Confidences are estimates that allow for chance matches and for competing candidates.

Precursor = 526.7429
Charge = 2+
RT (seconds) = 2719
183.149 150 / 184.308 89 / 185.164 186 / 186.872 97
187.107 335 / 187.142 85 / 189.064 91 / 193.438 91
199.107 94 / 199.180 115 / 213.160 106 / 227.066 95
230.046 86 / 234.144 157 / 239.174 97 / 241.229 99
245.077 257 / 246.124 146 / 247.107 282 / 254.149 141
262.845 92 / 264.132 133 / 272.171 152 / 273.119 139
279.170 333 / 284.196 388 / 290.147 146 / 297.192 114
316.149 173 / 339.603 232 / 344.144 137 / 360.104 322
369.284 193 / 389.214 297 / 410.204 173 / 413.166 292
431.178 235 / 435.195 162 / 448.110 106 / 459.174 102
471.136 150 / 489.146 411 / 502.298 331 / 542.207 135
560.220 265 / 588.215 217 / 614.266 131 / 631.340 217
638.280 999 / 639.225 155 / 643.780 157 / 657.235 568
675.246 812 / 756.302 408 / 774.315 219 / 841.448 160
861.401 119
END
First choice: SVEDEDVIF 0.99
PTMs: none | Monoisotopic mass: 1051.4710 Da | Explained intensity: 39% | Bond coverage: 6 of 8 | Protein: Vacuolar ATP synthase subunit d-like protein (CTHT_0033890, G0S621) | Location: 171-179 | Order taken from the database: S1-V2, I8-F9
Peak labels:
| m/z | ion |
|---|---|
| 675.246 | b6 |
| 657.235 | b6-H2O |
| 489.146 | int(EDED) |
| 756.302 | b7-H2O |
| 187.107 | b2 |
| 279.170 | y2 |
| 360.104 | int(DED) |
| 413.166 | b4-H2O |
| 560.220 | b5 |
| 431.178 | b4 |
| 774.315 | b7 |
| 316.149 | b3 |
| 344.144 | int(VED) |
| 542.207 | b5-H2O |
| 459.174 | int(DEDV) |

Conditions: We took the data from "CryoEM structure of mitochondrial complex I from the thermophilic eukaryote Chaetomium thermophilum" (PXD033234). Species of origin: Thermochaetoides thermophila. Sample details: material: purified mitochondrial complex I. The peptides result from digestion with trypsin. Instrument: Orbitrap Fusion Lumos, HCD.